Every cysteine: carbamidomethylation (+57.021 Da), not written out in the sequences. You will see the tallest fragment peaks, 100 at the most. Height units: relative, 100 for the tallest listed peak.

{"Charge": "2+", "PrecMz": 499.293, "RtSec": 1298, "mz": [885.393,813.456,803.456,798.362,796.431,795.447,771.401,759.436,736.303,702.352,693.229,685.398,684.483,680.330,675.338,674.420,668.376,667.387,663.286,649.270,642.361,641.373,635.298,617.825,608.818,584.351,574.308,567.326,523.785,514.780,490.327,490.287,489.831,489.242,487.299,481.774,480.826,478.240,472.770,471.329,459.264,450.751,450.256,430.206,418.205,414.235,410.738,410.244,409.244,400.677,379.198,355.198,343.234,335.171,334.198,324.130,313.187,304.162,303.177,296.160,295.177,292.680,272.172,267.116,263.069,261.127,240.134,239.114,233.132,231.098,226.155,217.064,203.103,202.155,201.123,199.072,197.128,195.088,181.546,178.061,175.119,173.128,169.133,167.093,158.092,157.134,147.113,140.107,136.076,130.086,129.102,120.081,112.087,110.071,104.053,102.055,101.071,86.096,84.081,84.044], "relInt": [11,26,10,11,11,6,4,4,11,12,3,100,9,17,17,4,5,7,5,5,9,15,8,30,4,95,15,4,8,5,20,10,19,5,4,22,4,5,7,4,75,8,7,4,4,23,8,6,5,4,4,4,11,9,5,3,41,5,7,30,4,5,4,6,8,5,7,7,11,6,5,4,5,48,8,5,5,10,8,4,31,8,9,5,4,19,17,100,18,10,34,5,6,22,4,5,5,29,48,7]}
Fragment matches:
m/z 175.119: y1
m/z 303.177: y2
m/z 487.299: y3
m/z 584.351: y4
m/z 292.680: y4^2
m/z 685.398: y5
m/z 813.456: y6
m/z 313.187: b2
m/z 414.235: b3
m/z 158.092: y1-17
m/z 567.326: y4-17
m/z 667.387: y5-18
m/z 668.376: y5-17
m/z 334.198: y5-18^2
m/z 795.447: y6-18
m/z 796.431: y6-17
m/z 295.177: b2-18
m/z 296.160: b2-17
m/z 157.134: a1
m/z 490.287: parent-18^2
m/z 84.044: imm. Q-17
m/z 101.071: imm. Q
m/z 112.087: imm. R-17
Leading candidate: K(prop)QTPK(prop)QR
Match probability: 90%
Could also be: none
Modifications: propionylation on K1 and propionylation on K5
Elemental formula: C43H76N14O13
Monoisotopic mass: 996.5716 Da
Bond coverage: 6 of 6
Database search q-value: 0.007
Precursor neutral mass: 996.571 Da
Order not fixed by the main ion series: none

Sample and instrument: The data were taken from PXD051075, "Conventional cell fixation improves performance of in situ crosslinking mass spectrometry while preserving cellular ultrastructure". Organisms in this study: Escherichia coli and Homo sapiens. Sample conditions: strain: A549; material: cells; treatment: 4% formaldehyde fixation; dose: 1 mM labeling reagent; time: 30 min labeling; medium: Ham's F-12K with 10% FBS. Proteins were cut into peptides with trypsin. MS2 spectra: HCD, acquired on Orbitrap Eclipse.